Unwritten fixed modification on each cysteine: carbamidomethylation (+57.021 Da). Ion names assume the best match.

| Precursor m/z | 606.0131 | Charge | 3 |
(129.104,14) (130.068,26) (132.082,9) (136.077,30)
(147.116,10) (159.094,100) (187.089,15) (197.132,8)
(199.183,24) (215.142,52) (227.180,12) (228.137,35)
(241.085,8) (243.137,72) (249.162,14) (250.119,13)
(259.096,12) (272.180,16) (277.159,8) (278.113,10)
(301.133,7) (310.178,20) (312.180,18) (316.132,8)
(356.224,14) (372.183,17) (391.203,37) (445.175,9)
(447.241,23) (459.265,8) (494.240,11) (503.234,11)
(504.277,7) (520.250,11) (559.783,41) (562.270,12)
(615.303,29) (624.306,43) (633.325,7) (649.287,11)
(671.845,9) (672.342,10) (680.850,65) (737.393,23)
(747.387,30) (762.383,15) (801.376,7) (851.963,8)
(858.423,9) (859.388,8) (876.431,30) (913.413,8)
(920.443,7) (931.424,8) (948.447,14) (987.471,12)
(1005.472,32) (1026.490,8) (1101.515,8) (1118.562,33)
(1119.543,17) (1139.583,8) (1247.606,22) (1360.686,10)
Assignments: 312.180 -> y2 +HR | 913.413 -> y7 | 1026.490 -> y8 +L | 1139.583 -> y9 +L | 851.963 -> y14(2+)
Possible identities:
#1 ISLLLHLLEDELDHR, probability 90%
Mods: none
Explained intensity: 4%
Neutral mass: 1815.017 Da
Order not fixed by the main ion series: S2-H6, E9-D13, H14-R15

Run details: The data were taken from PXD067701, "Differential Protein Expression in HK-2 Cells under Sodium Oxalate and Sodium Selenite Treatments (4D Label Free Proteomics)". The sample under study is from Homo sapiens. Sample details: strain: HK-2; material: cells; treatment: sodium oxalate. Proteolysis: trypsin. Run on Q Exactive, fragmented with HCD.